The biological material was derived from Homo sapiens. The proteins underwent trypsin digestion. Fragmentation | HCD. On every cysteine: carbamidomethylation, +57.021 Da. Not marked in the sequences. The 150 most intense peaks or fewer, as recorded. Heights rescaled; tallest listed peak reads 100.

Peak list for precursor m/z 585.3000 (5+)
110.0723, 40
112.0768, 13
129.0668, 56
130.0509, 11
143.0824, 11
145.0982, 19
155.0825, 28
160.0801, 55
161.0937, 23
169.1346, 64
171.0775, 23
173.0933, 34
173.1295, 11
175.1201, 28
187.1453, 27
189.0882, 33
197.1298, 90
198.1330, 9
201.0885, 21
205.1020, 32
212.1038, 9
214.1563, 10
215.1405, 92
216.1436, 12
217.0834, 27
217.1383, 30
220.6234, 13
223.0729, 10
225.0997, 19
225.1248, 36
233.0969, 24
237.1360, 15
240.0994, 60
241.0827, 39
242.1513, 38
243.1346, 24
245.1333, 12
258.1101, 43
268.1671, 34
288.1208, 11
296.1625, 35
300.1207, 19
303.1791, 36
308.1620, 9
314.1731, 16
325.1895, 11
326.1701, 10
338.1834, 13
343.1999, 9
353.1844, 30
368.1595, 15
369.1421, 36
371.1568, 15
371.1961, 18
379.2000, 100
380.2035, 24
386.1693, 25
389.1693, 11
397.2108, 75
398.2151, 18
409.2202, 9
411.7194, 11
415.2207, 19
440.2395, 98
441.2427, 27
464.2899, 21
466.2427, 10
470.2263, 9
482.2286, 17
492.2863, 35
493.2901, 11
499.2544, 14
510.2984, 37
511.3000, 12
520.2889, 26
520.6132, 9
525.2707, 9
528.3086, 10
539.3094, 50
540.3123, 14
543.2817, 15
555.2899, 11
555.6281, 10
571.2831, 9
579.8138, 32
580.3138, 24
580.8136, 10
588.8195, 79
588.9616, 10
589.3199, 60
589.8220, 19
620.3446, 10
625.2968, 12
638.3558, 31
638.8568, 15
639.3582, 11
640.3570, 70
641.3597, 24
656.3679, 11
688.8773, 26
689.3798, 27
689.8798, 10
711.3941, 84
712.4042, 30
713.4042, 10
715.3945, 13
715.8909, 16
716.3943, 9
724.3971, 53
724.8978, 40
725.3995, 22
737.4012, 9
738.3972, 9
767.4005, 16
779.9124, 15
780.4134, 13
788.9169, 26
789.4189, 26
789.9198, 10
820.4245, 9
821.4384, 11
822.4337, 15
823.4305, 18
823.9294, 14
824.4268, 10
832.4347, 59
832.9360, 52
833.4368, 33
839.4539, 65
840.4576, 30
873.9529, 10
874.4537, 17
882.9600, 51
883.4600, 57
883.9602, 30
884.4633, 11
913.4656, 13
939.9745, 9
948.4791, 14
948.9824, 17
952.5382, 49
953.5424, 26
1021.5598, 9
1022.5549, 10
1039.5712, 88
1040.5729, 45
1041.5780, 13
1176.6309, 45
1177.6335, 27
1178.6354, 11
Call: EIATLQEQLMTSEATVHSLQATVHQR isolated at M+1
Certainty: 50%
Close rivals: EIATLQEQ(+0.98)LMTSEATVHSLQATVHQR [40%]
From protein: Vimentin-type intermediate filament-associated coiled-coil protein (VMAC, Q2NL98)
Precursor neutral mass: 2921.464 Da (M+1 peak)
Identified fragments under the best match:
ion	m/z
imm H	110.0723
internal AT-CO	145.0982
internal AT-H2O	155.0825
internal TS-CO	161.0937
internal TS-H2O	171.0775
internal AT	173.0933
y1	175.1201
internal TS	189.0882
internal EA	201.0885
internal MT-CO	205.1020
internal LQ-CO	214.1563
a2	215.1405
a2 isotope	216.1436
internal SE	217.0834
internal LM-CO	217.1383
y3++	220.6234
internal HS	225.0997
b2-H2O	225.1248
internal MT	233.0969
internal VH	237.1360
internal QE-H2O	240.0994
internal LQ	242.1513
b2	243.1346
internal LM	245.1333
internal QE	258.1101
internal SEA	288.1208
b3-H2O	296.1625
y2	303.1791
b3	314.1731
internal TLQ-H2O	325.1895
internal TVH	338.1834
internal TLQ	343.1999
internal LQE-H2O	353.1844
internal QEQ-H2O	368.1595
internal LQE	371.1961
internal QEQ	386.1693
internal TSEA	389.1693
b4-H2O	397.2108
b4-H2O isotope	398.2151
internal ATVH	409.2202
y7-NH3++	411.7194
b4	415.2207
y3	440.2395
y3 isotope	441.2427
internal HSLQ	466.2427
internal LQEQ	499.2544
b5-H2O	510.2984
b5-H2O isotope	511.3000
y9++	520.2889
b5	528.3086
y4	539.3094
y4 isotope	540.3123
y15+++	555.2899
y15+++ isotope	555.6281
y10-H2O++	579.8138
y10-H2O++ isotope	580.3138
y10-H2O++ 2nd isotope	580.8136
y10++	588.8195
y10++ isotope	589.3199
y10++ 2nd isotope	589.8220
y11++	638.3558
y11++ isotope	638.8568
y11++ 2nd isotope	639.3582
y5	640.3570
y5 isotope	641.3597
b6	656.3679
y12++	688.8773
y12++ isotope	689.3798
y12++ 2nd isotope	689.8798
y6	711.3941
y13-H2O++	715.3945
y13-H2O++ isotope	715.8909
y13-H2O++ 2nd isotope	716.3943
y13++	724.3971
y13++ isotope	724.8978
y13++ 2nd isotope	725.3995
b7-H2O	767.4005
y14-H2O++	779.9124
y14-H2O++ isotope	780.4134
y14++	788.9169
y14++ isotope	789.4189
y14++ 2nd isotope	789.9198
y7-H2O	821.4384
y7-NH3	822.4337
y15-H2O++	823.4305
y15-H2O++ isotope	823.9294
y15-H2O++ 2nd isotope	824.4268
y15++	832.4347
y15++ isotope	832.9360
y15++ 2nd isotope	833.4368
y7	839.4539
y7 isotope	840.4576
y16-H2O++	873.9529
y16-NH3++	874.4537
y16++	882.9600
y16++ isotope	883.4600
y16++ 2nd isotope	883.9602
y16++ 3rd isotope	884.4633
b8	913.4656
y17++	948.4791
y17++ isotope	948.9824
y8	952.5382
y8 isotope	953.5424
y9-H2O	1021.5598
y9-H2O isotope	1022.5549
y9	1039.5712
y9 isotope	1040.5729
y9 2nd isotope	1041.5780
y10	1176.6309
y10 isotope	1177.6335
y10 2nd isotope	1178.6354